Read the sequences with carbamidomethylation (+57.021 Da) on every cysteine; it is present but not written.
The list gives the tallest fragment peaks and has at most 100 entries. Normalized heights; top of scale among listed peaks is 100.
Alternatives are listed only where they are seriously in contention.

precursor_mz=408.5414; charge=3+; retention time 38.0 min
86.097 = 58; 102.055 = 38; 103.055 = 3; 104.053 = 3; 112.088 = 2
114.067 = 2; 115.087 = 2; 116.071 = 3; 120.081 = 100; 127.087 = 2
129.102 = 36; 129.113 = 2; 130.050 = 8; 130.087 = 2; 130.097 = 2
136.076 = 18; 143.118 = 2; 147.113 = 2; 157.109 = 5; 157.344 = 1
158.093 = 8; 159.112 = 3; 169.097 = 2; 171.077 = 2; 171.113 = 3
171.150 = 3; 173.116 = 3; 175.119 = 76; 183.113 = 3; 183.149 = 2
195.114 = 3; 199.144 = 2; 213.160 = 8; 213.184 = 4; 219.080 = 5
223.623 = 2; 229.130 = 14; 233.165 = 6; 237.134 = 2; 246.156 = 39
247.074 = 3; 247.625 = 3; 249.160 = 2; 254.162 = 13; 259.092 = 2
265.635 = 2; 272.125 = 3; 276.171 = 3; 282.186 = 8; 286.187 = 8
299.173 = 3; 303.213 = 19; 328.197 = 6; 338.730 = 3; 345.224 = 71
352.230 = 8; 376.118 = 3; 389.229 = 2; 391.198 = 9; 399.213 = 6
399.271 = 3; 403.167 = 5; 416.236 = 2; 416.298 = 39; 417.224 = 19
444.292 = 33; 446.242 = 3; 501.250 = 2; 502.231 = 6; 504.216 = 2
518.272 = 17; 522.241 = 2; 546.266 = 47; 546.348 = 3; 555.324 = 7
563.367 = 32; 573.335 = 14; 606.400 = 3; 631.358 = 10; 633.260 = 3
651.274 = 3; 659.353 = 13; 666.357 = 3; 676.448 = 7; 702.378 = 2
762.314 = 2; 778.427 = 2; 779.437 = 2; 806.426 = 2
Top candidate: FKDMEEVVAR 98%
PTMs: none
Monoisotopic mass: 1222.6016 Da
Backbone bonds with an ion: 8 of 9
Source protein: Omega-crystallin (DPMN_143512, A0A9D4GGH5)
Neutral mass: 1222.602 Da
Peak assignments:
* 120.081 = immonium F
* 175.119 = y1+
* 345.224 = y3+
* 246.156 = y2+
* 102.055 = immonium E
* 444.292 = y4+
* 573.335 = y5+
* 229.130 = y2-NH3+
* 391.198 = b3+
* 158.093 = y1-NH3+
* 555.324 = y5-H2O+
* 328.197 = y3-NH3+
* 219.080 = DM-CO internal
* 157.109 = y1-H2O+
* 171.150 = VV-CO internal
* 104.053 = immonium M
* 173.116 = y3++
* 247.074 = DM internal
* 276.171 = b2+
* 171.113 = VA internal
* 376.118 = DME internal
* 259.092 = EE internal
* 112.088 = immonium R-NH3
* 143.118 = VA-CO internal
* 504.216 = KDME internal
* 762.314 = b6-H2O+
* 702.378 = y6+
* 129.113 = immonium R
* 522.241 = b4+
* 199.144 = VV internal
Looks chimeric with: RPYELFLKR, charge 3, m/z 407.91; its peaks: b2+ 254.162, y2+ 303.213, y3+ 416.298, b3+ 417.224, b4+ 546.266, y4+ 563.367, b5+ 659.353, y5+ 676.448

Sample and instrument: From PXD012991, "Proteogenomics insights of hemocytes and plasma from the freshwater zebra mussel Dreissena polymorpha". This sample is of Dreissena polymorpha origin. The digest was prepared with trypsin. Acquisition was done on Q Exactive.